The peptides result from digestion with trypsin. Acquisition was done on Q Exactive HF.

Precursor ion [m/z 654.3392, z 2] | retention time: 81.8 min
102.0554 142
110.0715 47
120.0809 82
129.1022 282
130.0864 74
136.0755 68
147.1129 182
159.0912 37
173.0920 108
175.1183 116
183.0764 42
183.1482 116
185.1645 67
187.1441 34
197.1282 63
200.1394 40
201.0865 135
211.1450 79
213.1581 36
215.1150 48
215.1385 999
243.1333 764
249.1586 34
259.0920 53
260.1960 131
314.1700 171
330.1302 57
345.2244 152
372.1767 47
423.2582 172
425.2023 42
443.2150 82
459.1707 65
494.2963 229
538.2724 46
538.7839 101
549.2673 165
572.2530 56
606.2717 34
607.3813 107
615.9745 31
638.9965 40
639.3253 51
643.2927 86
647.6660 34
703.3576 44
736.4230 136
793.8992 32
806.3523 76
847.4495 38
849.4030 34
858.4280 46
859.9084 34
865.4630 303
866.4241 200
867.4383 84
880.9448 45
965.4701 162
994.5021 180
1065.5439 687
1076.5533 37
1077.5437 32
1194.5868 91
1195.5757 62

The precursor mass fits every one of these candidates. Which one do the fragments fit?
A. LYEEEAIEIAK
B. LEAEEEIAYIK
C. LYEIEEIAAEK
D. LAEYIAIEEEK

B: LEAEEEIAYIK. Matches (b and y ions) = 2 for A, 14 for B, 2 for C and 4 for D.

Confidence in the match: 99%
Assignments: 147.1129 is y1; 260.1960 is y2; 423.2582 is y3; 494.2963 is y4; 607.3813 is y5; 736.4230 is y6; 865.4630 is y7; 994.5021 is y8; 1065.5439 is y9; 1194.5868 is y10; 243.1333 is b2; 314.1700 is b3; 443.2150 is b4; 572.2530 is b5; 129.1022 is y1-H2O; 130.0864 is y1-NH3; 847.4495 is y7-H2O; 425.2023 is b4-H2O; 215.1385 is a2; 173.0920 is EA-CO internal; 183.0764 is EA-H2O internal; 201.0865 is EA internal; 259.0920 is EE internal; 330.1302 is EAE internal; 372.1767 is EEI internal; 459.1707 is EAEE internal; 102.0554 is immonium E; 136.0755 is immonium Y